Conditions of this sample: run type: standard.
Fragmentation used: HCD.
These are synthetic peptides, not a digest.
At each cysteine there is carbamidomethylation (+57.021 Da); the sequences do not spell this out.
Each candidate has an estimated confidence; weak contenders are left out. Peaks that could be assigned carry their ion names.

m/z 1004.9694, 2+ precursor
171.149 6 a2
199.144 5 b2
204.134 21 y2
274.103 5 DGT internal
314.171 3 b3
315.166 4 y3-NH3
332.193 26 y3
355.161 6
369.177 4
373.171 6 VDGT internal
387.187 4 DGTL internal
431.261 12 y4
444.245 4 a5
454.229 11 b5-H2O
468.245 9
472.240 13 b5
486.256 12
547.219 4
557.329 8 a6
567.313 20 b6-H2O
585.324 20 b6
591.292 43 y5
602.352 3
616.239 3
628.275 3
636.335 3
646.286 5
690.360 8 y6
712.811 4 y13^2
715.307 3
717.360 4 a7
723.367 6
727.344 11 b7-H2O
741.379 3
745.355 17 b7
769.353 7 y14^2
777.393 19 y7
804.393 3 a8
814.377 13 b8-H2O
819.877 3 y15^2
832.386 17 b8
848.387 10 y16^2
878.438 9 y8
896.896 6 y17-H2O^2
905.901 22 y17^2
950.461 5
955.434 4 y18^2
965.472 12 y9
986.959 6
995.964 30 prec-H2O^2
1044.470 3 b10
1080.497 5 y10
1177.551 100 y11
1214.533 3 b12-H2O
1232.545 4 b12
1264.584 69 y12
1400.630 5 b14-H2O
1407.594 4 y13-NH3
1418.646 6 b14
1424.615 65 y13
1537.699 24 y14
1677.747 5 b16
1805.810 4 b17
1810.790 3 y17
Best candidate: VVDGTLCSPDSTSVCVQGK (confidence 99%)
Formula: C81H137N23O32S2 | Backbone bonds with an ion: 17 of 18